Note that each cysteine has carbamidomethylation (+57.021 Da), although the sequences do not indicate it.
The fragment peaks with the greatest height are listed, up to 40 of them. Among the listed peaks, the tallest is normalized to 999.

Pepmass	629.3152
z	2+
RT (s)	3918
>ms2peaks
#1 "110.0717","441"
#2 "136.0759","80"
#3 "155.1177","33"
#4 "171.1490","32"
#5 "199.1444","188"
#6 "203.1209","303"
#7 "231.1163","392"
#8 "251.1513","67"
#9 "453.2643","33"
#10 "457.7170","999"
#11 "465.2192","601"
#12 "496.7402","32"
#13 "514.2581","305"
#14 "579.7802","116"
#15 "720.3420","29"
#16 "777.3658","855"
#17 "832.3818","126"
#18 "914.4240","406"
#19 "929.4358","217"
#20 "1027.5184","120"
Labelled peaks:
720.3420  y6
777.3658  y7
914.4240  y8
457.7170  y8^2
1027.5184  y9
514.2581  y9^2
579.7802  y10^2
231.1163  b2
203.1209  a2
251.1513  LH internal
110.0717  imm(H)
Match: VMLHGCTLGNR [secure]
Modifications: only the fixed ones
Chemical formula: C51H88N18O15S2
Intensity explained: 75%

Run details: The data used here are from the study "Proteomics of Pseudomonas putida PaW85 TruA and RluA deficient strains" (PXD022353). The sample derives from Pseudomonas putida KT2440. Conditions of this sample: strain: PaW85 (KT2440 isogenic); material: whole cells; genotype: wild type; medium: M9 glucose + casamino acids; time: mid-log phase. Protein digestion was performed with trypsin. The instrument was LTQ Orbitrap XL.